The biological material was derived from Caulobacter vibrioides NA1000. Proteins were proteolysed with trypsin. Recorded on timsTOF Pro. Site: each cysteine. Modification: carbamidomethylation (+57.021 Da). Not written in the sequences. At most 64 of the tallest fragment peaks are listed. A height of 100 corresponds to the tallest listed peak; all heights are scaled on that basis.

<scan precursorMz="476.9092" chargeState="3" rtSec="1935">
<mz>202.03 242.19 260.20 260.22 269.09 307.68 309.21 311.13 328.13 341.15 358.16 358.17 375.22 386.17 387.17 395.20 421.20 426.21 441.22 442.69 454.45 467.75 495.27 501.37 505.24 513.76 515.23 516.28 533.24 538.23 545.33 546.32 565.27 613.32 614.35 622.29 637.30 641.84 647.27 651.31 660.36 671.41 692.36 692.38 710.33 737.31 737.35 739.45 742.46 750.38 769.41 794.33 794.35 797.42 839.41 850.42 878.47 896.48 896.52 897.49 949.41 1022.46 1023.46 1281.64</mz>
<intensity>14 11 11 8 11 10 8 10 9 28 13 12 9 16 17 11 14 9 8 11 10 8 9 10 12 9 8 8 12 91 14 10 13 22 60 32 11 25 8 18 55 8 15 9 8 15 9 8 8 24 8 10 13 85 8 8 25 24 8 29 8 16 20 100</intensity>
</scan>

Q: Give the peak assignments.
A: y2 260.20, y3 375.22, y5 545.33, y6 660.36, y7 797.42, y8 896.48, y12 1281.64, b5 533.24, b8(2+) 442.69, y8-H2O 878.47, b5-H2O 515.23, a5 505.24, internal-GDNV 386.17

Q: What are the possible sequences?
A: FGDNVVHDGLDLK
Certainty: very high

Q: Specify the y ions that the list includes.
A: y2, y3, y5, y6, y7, y8 and y12.

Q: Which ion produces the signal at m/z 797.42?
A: The peak at m/z 797.42 belongs to y7, i.e. the last 7 residues (HDGLDLK), charge 1+.

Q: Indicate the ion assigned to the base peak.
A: The annotation at m/z 1281.64 is y12, which stands for the last 12 residues (GDNVVHDGLDLK), charge 1+.

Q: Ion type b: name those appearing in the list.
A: b5 and b8.